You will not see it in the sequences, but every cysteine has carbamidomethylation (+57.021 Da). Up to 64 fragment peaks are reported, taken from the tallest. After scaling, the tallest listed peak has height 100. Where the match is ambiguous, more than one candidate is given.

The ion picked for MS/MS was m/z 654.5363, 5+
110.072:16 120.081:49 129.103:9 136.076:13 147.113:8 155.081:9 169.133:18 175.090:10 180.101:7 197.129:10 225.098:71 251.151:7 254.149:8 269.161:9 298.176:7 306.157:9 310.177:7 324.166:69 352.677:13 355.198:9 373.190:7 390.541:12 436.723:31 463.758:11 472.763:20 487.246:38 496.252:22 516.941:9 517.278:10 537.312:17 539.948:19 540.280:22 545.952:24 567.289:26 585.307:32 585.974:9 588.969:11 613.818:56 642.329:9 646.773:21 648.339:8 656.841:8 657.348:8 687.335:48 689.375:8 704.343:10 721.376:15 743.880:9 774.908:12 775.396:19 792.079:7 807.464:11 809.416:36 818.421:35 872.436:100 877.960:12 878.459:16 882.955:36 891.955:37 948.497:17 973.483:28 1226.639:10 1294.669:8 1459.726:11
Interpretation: SHVPIFHGRIFQESFIM[+15.9949]GPVTPAHAGTYR
Posterior probability: 98%
Mods: oxidation on M17
Chemical formula: C150H222N42O39S
Calculated monoisotopic mass: 3267.6400 Da
Precursor mass error: +1.6 ppm
Explained intensity: 71%
Protein: Killer cell immunoglobulin-like receptor 3DL2 (KIR3DL2, P43630)
Residues: 66-94
Observed mass: 3267.645 Da
Stretches of unproven order: S1-H2, P4-E13, P19-V20, P22-A23, G26-R29
Fragment assignments:
y4: 496.252
y5 +A: 567.289
y6 +H: 704.343
y6^2: 352.677
y8 +PA: 872.436
y8^2: 436.723
y9 +T: 973.483
y9^2: 487.246
y11^2 +PV: 585.307
y11^3: 390.541
y12 +G: 1226.639
y12^2: 613.818
y13^2 +M[+15.9949]: 687.335
y14^2 +I: 743.880
b2 +SH: 225.098
b3 +V: 324.166
b13^2: 774.908
b13^3: 516.941
b14^3 +S: 545.952
b15^2 +F: 891.955
b16^2 +I: 948.497
b3-18: 306.157
b14-18^2: 809.416
b15-18^2: 882.955
int(GP): 155.081
int(VP-28): 169.133
int(VP): 197.129
int(GPV): 254.149
int(PVT): 298.176
int(GPVT): 355.198
immonium H: 110.072
immonium F: 120.081
immonium Y: 136.076
b13^3+i: 517.278

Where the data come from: Taxonomy: Homo sapiens. Protease used: trypsin. Fragmentation technique: HCD.